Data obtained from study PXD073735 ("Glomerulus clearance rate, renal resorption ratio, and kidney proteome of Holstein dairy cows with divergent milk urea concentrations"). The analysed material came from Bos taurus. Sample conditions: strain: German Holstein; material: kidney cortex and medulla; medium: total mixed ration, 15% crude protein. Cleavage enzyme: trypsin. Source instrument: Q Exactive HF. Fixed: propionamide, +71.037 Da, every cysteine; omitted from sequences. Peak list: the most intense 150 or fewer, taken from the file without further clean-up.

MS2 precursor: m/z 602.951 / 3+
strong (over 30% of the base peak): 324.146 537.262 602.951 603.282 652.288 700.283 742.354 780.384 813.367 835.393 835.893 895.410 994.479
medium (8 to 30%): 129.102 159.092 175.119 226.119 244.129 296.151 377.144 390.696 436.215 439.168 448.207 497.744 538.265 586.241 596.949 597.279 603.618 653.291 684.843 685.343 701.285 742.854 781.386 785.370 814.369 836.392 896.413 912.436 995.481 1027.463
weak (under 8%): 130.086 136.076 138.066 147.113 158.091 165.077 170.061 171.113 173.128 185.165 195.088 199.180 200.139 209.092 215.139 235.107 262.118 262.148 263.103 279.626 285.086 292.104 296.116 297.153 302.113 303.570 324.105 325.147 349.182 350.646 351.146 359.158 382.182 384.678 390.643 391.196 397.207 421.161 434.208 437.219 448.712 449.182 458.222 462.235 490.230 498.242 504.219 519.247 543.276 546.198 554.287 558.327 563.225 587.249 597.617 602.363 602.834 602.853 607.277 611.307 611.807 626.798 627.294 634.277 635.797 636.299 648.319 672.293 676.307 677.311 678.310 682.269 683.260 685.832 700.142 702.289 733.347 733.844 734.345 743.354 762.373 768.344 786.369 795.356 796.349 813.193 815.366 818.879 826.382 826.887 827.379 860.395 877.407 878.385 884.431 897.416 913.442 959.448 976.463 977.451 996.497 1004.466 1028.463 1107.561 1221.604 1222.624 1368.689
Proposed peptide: HWDFNIVDKDTSSSR
Match probability: 0.99
Modified residues: none; Monoisotopic mass: 1805.8333 Da; Bond coverage: 14 of 14; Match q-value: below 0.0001; Protein's organism: Bos taurus; Observed mass: 1805.831 Da; Order not fixed by the main ion series: none
Peak annotations:
602.951  parent+++
603.282  parent+++ 13C
895.410  y8+
700.283  b5+
652.288  y6+
813.367  b6+
537.262  y5+
994.479  y9+
835.393  y14++
780.384  y7+
742.354  y13++
835.893  y14++ 13C
324.146  b2+
603.618  parent+++ 13C2
896.413  y8+ 13C
296.151  a2+
701.285  b5+ 13C
390.696  y7++
742.854  y13++ 13C
814.369  b6+ 13C
995.481  y9+ 13C
436.215  y4+
684.843  y12++
653.291  y6+ 13C
586.241  b4+
448.207  y8++
912.436  b7+
1027.463  b8+
244.129  int. DK
597.279  parent-H2O+++ 13C
439.168  b3+
781.386  y7+ 13C
596.949  parent-H2O+++
175.119  y1+
785.370  a6+
836.392  y14++ 13C2
538.265  y5+ 13C
159.092  immonium W
497.744  y9++
377.144  int. DFN
685.343  y12++ 13C
826.382  y14-H2O++
421.161  b3-H2O+
350.646  b5++
913.442  b7+ 13C
554.287  y10++
302.113  int. WD
391.196  y7++ 13C
635.797  b10++
611.307  y11++
878.385  y8-NH3+
597.617  parent-H2O+++ 13C2
733.844  y13-NH3++
826.887  y14-H2O++ 13C
877.407  y8-H2O+
1028.463  b8+ 13C
349.182  y3+
325.147  b2+ 13C
448.712  y8++ 13C
563.225  int. WDFN
587.249  b4+ 13C
490.230  int. DFNI
1107.561  y10+
382.182  y7-NH3++
976.463  y9-H2O+
733.347  y13-H2O++
636.299  b10++ 13C
786.369  a6+ 13C
262.118  int. FN
297.153  a2+ 13C
897.416  y8+ 13C2
743.354  y13++ 13C2
1221.604  y11+
634.277  y6-H2O+
683.260  b5-NH3+
611.807  y11++ 13C
702.289  b5+ 13C2
815.366  b6+ 13C2
235.107  int. DF-CO
158.091  y1-NH3+
351.146  b5++ 13C
682.269  b5-H2O+
262.148  y2+
263.103  int. DF
458.222  int. VDKD
762.373  y7-H2O+
977.451  y9-NH3+
498.242  y9++ 13C
437.219  y4+ 13C
359.158  int. DKD
449.182  int. WDF
519.247  y5-H2O+
795.356  b6-H2O+
734.345  y13-NH3++ 13C